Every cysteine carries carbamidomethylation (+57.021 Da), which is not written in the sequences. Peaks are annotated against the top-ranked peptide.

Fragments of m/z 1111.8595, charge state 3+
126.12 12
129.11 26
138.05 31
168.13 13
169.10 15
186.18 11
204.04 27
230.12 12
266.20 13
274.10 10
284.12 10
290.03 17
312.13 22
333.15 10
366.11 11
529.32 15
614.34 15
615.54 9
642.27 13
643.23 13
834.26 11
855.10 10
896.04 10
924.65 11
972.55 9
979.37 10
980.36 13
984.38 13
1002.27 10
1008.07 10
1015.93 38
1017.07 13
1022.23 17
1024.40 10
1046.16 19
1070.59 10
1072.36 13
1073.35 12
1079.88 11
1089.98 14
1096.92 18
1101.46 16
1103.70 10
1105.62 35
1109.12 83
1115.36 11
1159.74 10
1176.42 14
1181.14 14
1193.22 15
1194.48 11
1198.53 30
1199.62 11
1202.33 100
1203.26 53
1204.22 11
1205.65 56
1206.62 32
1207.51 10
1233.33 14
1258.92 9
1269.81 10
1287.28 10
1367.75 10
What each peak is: 1202.33 -> y22++; 1205.65 -> y11; 1015.93 -> y28+++; 1206.62 -> y11 iso1; 1046.16 -> y19++; 1089.98 -> y20++; 266.20 -> y5++; 979.37 -> y9; 1367.75 -> y25++
Call: CQPVDCGIPESIEN(deam)GKVEDPESTLFGSVIR
Est. probability: 20%
Lower-ranked matches: CQ(deam)PVDCGIPESIENGKVEDPESTLFGSVIR (confidence 15%)
Positional isomers that this scan does not fully resolve.

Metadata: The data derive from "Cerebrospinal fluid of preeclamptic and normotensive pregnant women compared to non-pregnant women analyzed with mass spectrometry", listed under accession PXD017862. Taxon: Homo sapiens. enzyme=trypsin. Fragment spectra were generated by HCD and measured on Orbitrap Fusion Lumos. Fragment m/z values are accurate only to about 0.5.